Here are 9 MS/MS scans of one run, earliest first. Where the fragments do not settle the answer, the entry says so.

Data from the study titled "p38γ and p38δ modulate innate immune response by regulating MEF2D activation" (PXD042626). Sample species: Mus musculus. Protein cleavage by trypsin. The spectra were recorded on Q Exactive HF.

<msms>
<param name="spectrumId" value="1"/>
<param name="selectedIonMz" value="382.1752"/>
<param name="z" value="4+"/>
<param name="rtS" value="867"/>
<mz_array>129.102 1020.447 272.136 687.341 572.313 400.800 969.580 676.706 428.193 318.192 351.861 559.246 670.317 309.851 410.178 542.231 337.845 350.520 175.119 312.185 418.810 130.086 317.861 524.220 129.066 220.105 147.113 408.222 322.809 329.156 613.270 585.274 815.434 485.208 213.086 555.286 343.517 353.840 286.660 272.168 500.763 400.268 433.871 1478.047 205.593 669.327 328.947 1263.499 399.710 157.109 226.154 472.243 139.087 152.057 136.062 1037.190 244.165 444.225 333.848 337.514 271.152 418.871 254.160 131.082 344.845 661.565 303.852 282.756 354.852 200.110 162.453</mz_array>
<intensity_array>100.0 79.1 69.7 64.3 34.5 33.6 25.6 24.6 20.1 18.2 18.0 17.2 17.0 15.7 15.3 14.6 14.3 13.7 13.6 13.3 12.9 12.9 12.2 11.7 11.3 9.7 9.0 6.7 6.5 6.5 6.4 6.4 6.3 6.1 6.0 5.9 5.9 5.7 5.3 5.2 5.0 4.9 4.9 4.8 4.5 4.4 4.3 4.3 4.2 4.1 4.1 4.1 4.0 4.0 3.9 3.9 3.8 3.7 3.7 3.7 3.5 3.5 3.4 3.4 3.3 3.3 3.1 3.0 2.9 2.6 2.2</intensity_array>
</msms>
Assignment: RDS[+79.9663]SGGAKDGDRPK (0.60); RDSS[+79.9663]GGAKDGDRPK (0.35)
These differ only in where the modification sits.
Protein: 5'-AMP-activated protein kinase subunit beta-1 (Prkab1, Q9R078)
Explained peaks, taking the likeliest candidate: 129.102: y1-H2O; 272.136: b2; 687.341: y6; 572.313: y5; 428.193: b4-H3PO4; 670.317: y6-NH3; 542.231: b6-H3PO4; 130.086: y1-NH3; 147.113: y1; 408.222: y7(2+); 329.156: internal GDR; 613.270: b7-H3PO4; 815.434: y7; 485.208: b5-H3PO4; 555.286: y5-NH3; 286.660: y5(2+); 500.763: y10(2+); 400.268: y3; 669.327: y6-H2O; 399.710: y7-NH3(2+); 226.154: y2-H2O; 472.243: y9(2+); 244.165: y2

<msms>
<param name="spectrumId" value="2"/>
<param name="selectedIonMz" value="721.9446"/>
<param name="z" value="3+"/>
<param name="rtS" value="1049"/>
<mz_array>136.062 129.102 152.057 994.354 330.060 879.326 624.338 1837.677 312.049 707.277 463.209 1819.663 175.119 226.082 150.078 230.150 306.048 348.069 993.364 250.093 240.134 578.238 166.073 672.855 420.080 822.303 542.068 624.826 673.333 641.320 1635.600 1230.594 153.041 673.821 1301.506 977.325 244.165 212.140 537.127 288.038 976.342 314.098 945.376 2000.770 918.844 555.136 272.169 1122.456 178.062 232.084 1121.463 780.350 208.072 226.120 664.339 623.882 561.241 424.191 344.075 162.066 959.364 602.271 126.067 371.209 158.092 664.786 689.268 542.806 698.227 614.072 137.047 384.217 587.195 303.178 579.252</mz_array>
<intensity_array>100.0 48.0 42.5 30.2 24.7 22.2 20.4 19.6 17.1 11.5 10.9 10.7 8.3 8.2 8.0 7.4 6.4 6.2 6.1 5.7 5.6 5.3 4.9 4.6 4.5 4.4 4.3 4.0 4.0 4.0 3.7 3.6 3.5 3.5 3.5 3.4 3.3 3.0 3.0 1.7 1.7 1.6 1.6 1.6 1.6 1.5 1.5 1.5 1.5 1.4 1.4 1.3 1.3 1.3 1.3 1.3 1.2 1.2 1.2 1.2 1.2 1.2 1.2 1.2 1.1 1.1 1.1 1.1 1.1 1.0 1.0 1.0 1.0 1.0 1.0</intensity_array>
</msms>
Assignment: TKS[+79.9663]DESGEEKNGDEDC[+57.0215]QR (0.70); TKSDES[+79.9663]GEEKNGDEDC[+57.0215]QR (0.30)
These differ only in where the modification sits.
Protein: La-related protein 1 (Larp1, Q6ZQ58)
Explained peaks, taking the likeliest candidate: 879.326: y7; 707.277: y5; 463.209: y3; 175.119: y1; 230.150: b2; 993.364: y8; 578.238: y4; 822.303: y6; 212.140: b2-H2O; 976.342: y8-NH3; 945.376: b9-H3PO4; 918.844: y16-H3PO4(2+); 1121.463: y9; 561.241: y9(2+); 158.092: y1-NH3; 689.268: y5-H2O; 303.178: y2

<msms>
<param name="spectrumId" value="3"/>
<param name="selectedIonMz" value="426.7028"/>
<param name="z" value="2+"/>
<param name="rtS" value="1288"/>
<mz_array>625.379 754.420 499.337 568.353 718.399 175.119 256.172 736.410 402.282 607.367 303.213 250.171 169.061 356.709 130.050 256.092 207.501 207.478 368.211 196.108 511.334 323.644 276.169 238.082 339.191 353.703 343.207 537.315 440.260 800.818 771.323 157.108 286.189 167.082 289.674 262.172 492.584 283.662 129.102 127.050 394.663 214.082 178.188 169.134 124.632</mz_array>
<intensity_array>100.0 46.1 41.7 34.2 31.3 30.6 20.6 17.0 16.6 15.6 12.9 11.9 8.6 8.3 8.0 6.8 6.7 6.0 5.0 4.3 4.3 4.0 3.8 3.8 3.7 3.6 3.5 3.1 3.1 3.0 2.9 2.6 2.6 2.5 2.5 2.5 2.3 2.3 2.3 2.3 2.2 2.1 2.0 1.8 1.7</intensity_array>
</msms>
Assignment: [+42.0106]-SGS[+79.9663]PVKR (0.98)
Formula: C32H58N11O14P
Protein: Transaldolase (Taldo1, Q93092)
Explained peaks: 625.379: y6-H3PO4; 499.337: y4; 568.353: y5-H3PO4; 175.119: y1; 402.282: y3; 303.213: y2; 250.171: y4(2+); 169.061: b2-H2O; 130.050: b1; 256.092: b3-H3PO4; 157.108: y1-H2O; 286.189: y2-NH3

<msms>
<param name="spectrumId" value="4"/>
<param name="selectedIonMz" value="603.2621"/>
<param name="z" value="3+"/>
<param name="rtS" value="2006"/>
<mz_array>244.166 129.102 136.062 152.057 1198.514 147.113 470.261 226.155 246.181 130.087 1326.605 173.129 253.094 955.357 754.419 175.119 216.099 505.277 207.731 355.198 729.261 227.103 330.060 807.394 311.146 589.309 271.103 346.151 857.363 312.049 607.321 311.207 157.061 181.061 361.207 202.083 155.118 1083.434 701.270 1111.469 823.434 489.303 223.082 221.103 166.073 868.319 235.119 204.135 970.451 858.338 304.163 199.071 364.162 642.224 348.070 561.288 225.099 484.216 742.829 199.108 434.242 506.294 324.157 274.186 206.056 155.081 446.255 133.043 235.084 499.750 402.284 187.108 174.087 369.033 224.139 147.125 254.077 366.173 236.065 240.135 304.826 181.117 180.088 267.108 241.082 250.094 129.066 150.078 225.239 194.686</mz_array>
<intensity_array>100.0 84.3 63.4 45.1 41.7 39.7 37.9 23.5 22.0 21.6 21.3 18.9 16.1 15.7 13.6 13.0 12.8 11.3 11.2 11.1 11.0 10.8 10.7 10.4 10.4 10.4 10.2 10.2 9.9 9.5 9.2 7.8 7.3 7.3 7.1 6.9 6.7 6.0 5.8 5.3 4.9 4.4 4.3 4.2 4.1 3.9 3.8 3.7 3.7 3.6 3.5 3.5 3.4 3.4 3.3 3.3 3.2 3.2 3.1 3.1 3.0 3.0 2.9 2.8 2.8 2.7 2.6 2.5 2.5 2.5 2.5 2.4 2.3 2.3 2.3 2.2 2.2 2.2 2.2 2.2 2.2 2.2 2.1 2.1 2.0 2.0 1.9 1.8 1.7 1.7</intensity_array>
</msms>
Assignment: NSS[+79.9663]IKSGSC[+57.0215]AEHPEPK (0.85); NS[+79.9663]SIKSGSC[+57.0215]AEHPEPK (0.15)
These differ only in where the modification sits.
Formula: C70H115N22O30PS
Protein: Ras association (RalGDS/AF-6) and pleckstrin homology domains 1 (Raph1, F2Z3U3)
Explained peaks, taking the likeliest candidate: 244.166: y2; 129.102: y1-H2O; 1198.514: y11; 147.113: y1; 470.261: y4; 226.155: y2-H2O; 130.087: y1-NH3; 1326.605: y12; 355.198: y3-H2O; 807.394: y7; 589.309: y5-H2O; 271.103: b3-H3PO4; 346.151: internal EHP-H2O; 607.321: y5; 202.083: b2; 1111.469: y10; 304.163: y5(2+); 364.162: internal EHP; 484.216: y8(2+); 324.157: internal PEP; 133.043: Imm-C(cam); 187.108: y3(2+); 174.087: a2

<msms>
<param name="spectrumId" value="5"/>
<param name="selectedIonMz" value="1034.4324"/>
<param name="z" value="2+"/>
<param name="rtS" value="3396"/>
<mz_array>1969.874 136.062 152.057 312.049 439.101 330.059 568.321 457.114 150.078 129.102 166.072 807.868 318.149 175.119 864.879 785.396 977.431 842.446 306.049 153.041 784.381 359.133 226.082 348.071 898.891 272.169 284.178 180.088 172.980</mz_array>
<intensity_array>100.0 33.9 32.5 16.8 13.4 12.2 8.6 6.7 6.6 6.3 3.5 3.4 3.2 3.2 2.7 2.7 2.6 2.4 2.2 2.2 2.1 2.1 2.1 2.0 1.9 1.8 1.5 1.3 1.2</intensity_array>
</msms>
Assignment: LEDS[+79.9663]EREETDSEPQAPR (0.45); LEDSEREET[+79.9663]DSEPQAPR (0.35); LEDSEREETDS[+79.9663]EPQAPR (0.10)
These differ only in where the modification sits.
Protein: Battenin (Cln3, Q61124)
Explained peaks, taking the likeliest candidate: 568.321: y5; 175.119: y1; 784.381: y7; 272.169: y2

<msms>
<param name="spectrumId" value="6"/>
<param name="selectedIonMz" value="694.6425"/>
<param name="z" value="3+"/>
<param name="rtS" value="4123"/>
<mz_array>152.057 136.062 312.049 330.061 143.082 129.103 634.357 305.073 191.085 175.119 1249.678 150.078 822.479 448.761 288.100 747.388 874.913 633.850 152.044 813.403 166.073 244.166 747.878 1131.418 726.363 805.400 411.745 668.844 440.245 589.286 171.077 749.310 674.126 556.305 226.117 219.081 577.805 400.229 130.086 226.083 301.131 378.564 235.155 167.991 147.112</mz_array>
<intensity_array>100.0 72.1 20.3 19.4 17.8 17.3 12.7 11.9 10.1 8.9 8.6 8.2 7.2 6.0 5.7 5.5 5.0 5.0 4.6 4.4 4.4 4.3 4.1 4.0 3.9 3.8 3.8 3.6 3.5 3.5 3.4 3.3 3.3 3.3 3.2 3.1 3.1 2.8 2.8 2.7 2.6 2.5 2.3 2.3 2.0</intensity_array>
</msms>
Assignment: SMS[+79.9663]ADEDLQEPSRRPQR (0.80); S[+79.9663]MSADEDLQEPSRRPQR (0.10)
These differ only in where the modification sits.
Protein: Negative elongation factor E (Nelfe, P19426)
Explained peaks, taking the likeliest candidate: 191.085: a2; 175.119: y1; 1249.678: y10-NH3; 448.761: y7(2+); 288.100: b3-H3PO4; 633.850: y10(2+); 813.403: y13(2+); 440.245: y7-NH3(2+); 219.081: b2; 400.229: y3

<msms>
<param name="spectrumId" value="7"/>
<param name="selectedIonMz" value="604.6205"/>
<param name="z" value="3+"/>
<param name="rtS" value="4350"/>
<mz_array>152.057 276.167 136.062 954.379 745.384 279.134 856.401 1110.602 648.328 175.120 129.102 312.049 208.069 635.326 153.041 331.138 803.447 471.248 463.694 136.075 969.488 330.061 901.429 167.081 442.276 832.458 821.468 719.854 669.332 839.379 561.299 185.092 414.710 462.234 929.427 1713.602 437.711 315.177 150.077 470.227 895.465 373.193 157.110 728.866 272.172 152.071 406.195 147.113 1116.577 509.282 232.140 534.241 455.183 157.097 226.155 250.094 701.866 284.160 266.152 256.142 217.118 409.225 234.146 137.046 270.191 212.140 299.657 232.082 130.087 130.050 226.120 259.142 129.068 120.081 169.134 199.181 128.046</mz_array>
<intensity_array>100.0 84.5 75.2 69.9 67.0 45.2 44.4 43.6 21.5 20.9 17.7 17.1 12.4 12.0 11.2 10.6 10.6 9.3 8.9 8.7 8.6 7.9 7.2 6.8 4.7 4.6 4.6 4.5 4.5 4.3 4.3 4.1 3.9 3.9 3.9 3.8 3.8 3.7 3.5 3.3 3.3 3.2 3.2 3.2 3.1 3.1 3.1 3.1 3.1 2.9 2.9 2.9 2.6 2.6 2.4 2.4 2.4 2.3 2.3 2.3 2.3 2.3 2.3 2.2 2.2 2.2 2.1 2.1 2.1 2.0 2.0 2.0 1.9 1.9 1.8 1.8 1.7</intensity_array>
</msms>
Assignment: RRS[+79.9663]ESSGNLPSVADTR (0.80); RRSES[+79.9663]SGNLPSVADTR (0.20)
These differ only in where the modification sits.
Protein: A-kinase anchor protein 1, mitochondrial (Akap1, O08715)
Explained peaks, taking the likeliest candidate: 276.167: y2; 954.379: b8; 745.384: y7; 856.401: b8-H3PO4; 648.328: y6; 175.120: y1; 969.488: b9-H3PO4; 719.854: b14-H3PO4(2+); 561.299: y5; 462.234: y4; 470.227: internal PSVAD; 373.193: y7(2+); 157.110: b2(2+); 1116.577: y11; 534.241: b9(2+); 284.160: internal PSV; 266.152: internal PSV-H2O; 256.142: b4-H3PO4(2+); 299.657: b5-H3PO4(2+); 259.142: y2-NH3

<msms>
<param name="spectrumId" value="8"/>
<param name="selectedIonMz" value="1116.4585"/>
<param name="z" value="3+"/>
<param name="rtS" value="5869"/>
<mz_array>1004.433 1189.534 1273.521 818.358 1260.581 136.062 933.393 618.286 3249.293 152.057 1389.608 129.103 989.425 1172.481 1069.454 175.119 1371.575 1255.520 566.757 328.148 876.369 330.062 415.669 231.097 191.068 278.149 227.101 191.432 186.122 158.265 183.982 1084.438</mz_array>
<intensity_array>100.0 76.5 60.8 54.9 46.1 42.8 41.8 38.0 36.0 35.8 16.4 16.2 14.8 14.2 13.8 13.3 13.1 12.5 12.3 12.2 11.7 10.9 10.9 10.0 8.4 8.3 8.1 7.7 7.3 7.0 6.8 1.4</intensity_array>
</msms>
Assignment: STS[+79.9663]DNREEAEATPETEMEAGKADAEGGEAER (0.25); STSDNREEAEAT[+79.9663]PETEMEAGKADAEGGEAER (0.20); S[+79.9663]TSDNREEAEATPETEMEAGKADAEGGEAER (0.20); ST[+79.9663]SDNREEAEATPETEMEAGKADAEGGEAER (0.15)
These differ only in where the modification sits.
Protein: Rho GTPase-activating protein 30 (Arhgap30, Q640N3)
Explained peaks, taking the likeliest candidate: 1004.433: y10; 1189.534: y12; 1273.521: b12-H3PO4; 818.358: y8; 1260.581: y13; 933.393: y9; 618.286: y6; 1389.608: y14; 1172.481: b21(2+); 175.119: y1; 566.757: y11(2+); 328.148: internal TPE; 231.097: internal ET; 227.101: internal PE; 186.122: internal GK

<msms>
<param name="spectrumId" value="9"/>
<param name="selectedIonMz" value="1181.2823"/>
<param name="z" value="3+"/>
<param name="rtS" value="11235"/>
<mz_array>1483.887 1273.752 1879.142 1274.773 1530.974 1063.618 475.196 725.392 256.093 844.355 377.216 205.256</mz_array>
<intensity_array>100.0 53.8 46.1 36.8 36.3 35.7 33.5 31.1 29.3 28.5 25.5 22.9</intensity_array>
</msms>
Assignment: DSAAPS[+79.9663]PIPASDSLSADPVVTPLPLPLKPGEPGLR (0.25); DSAAPSPIPASDSLSADPVVT[+79.9663]PLPLPLKPGEPGLR (0.15); DS[+79.9663]AAPSPIPASDSLSADPVVTPLPLPLKPGEPGLR (0.05); DSAAPSPIPASDSLS[+79.9663]ADPVVTPLPLPLKPGEPGLR (0.05)
These differ only in where the modification sits.
Explained peaks, taking the likeliest candidate: 1483.887: y14; 1273.752: y12; 1063.618: y10; 475.196: internal PS[+79.9663]PI; 725.392: y7; 256.093: b3-H2O